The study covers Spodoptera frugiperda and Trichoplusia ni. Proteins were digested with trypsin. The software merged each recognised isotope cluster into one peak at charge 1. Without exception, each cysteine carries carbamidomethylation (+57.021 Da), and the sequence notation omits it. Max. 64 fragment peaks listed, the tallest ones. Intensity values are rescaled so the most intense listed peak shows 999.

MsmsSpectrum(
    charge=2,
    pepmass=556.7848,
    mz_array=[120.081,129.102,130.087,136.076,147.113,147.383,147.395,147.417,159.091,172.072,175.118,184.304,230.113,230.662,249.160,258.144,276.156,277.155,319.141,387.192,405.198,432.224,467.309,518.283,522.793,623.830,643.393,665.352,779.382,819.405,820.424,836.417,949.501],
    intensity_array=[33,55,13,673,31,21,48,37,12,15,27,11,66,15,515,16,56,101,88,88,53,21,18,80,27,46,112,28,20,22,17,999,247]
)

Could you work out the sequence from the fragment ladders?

Precursor at m/z 556.7848 and 2+, hence neutral mass 1111.555 Da.

y ladder as read from the C-terminus, with water plus a proton (19.018) as the base:
y1 147.113: +128.095 = K
y2 276.156: +129.043 = E
y3 405.198: +129.042 = E
y4 518.283: +113.085 = L/I
y5 665.352: +147.069 = F
y7 836.417: +171.065 = a gap that could be G + N
y8 949.501: +113.084 = L/I
The last y ion falls 163.06 short of MH+, which corresponds to Y

That gives YL{171.065}FLEEK; these steps do not settle the rest. Leu and Ile weigh the same, so both are written L.

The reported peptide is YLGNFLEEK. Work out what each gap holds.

The gap of 171.065 is GN, calculated 171.064.
Its calculated mass is 1111.555 Da, and the precursor gives 1111.555.

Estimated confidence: 0.99
Assigned peaks:
y(1): 147.113
y(2): 276.156
y(3): 405.198
y(4): 518.283
y(5): 665.352
y(7): 836.417
y(8): 949.501
b(2): 277.155
y(1)-H2O: 129.102
y(1)-NH3: 130.087
y(2)-H2O: 258.144
y(3)-H2O: 387.192
b(7)-H2O: 819.405
a(2): 249.160
GN internal: 172.072
GNF internal: 319.141
LGNF internal: 432.224
imm(F): 120.081
imm(Y): 136.076